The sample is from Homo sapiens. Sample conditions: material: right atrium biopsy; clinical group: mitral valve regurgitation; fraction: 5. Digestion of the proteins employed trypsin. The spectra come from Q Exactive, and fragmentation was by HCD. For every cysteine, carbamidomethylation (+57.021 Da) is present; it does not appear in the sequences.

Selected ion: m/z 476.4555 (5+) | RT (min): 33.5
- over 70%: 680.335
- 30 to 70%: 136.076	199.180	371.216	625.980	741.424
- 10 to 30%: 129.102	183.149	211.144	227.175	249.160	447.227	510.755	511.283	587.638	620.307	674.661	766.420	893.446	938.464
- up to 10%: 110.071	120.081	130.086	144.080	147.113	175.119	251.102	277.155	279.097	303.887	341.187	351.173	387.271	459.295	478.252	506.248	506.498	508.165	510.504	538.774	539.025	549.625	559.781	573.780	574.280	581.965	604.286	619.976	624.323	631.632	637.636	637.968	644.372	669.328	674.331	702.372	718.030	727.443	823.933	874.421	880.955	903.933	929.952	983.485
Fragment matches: F immonium 120.08, y1-H2O 129.10, y1-NH3 130.09, Y immonium 136.08, y1 147.11, internal-IP-CO 183.15, a2 199.18, internal-IP 211.14, b2 227.18, internal-IY-CO 249.16, internal-YD-CO 251.10, internal-IY 277.16, internal-YD 279.10, y6^2 341.19, y8^2 447.23, internal-YDNN(+0.98) 508.17, y14^3 511.28, y15^3 549.63, y16^3 587.64, y12^2 624.32, y17^3 625.98, y18^3 680.34, y13^2 702.37, y19^3 718.03, y14^2 766.42, y15^2 823.93, y16^2 880.96, y8 893.45, y17-NH3^2 929.95, y17^2 938.46
Candidate: LLIYDNN(+0.98)KRPSGIPDRFSGSK (0.90); else LLIYDN(+0.98)NKRPSGIPDRFSGSK (0.05)
The site of the modification is ambiguous.
Molecular formula: C105H168N30O33 | Calculated monoisotopic mass: 2377.2390 Da | Mass error: +0.9 ppm | Backbone bonds with an ion: 11 of 20 | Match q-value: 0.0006 | From protein: Immunoglobulin lambda variable 1-51 (IGLV1-51, P01701) | Location: 66-86 | Protein's organism: Homo sapiens